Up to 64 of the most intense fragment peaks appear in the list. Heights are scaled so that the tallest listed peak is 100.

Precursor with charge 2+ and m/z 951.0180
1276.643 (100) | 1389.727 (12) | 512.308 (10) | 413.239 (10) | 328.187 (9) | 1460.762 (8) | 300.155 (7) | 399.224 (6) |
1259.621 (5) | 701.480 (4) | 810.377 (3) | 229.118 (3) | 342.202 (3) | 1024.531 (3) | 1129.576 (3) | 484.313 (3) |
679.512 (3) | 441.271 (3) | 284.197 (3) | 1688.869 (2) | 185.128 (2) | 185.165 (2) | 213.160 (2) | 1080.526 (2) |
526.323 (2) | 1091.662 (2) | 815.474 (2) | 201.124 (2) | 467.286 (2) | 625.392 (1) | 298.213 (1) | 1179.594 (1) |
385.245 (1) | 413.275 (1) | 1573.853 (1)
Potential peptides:
  VLDLAIPVNRPGQFQSF (0.99)
Elemental formula: C88H137N23O24; Mass error: +0.4 ppm; Bond coverage: 8 of 16; Measured neutral mass: 1900.021 Da; Cleavage: one end was not made by the enzyme; Residues the ladder does not order: V1-L2, N9-R10, P11-F17
Annotation:
  185.13 int(LA)
  185.17 a_2
  201.12 int(LD-CO)
  213.16 b_2
  229.12 int(LD)
  298.21 int(LAI)
  300.16 int(DLA)
  328.19 b_3
  342.20 int(LDL)
  413.24 int(LDLA)
  413.28 a_4
  441.27 b_4
  484.31 a_5
  512.31 b_5
  625.39 b_6
  810.38 y_7
  1080.53 y_9
  1091.66 b_10
  1179.59 y_10
  1259.62 y_11-NH3
  1276.64 y_11
  1389.73 y_12
  1460.76 y_13
  1573.85 y_14
  1688.87 y_15

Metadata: Proteolytic enzyme: trypsin. MS instrument: Q Exactive.